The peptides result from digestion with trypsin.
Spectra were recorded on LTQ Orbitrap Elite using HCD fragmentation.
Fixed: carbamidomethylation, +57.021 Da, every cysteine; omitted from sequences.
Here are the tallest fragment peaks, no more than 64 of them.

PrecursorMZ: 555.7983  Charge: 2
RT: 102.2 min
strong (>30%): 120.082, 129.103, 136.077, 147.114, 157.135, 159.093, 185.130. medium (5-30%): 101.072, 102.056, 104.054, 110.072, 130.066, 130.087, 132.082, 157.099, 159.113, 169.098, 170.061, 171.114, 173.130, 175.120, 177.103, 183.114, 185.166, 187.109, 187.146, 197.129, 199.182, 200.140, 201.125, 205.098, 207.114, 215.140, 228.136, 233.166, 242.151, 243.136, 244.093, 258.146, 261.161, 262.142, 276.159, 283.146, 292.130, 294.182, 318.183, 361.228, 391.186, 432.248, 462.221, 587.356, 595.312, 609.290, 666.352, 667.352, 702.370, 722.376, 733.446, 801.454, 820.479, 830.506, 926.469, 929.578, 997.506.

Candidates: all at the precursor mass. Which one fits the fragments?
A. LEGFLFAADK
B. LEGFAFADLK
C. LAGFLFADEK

Option C, LAGFLFADEK. How many b and y ions match? 4 for A, 3 for B and 10 for C.

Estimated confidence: confident
Ions assigned: imm. F 120.082 | a2 157.135 | y1-H2O 129.103 | b2 185.130 | y1 147.114 | y5 609.290 | y8 926.469 | y1-NH3 130.087 | y2-H2O 258.146 | imm. E 102.056 | b3 242.151 | y2 276.159 | y6 722.376 | y4 462.221 | y3 391.186 | y9 997.506 | int GFL 318.183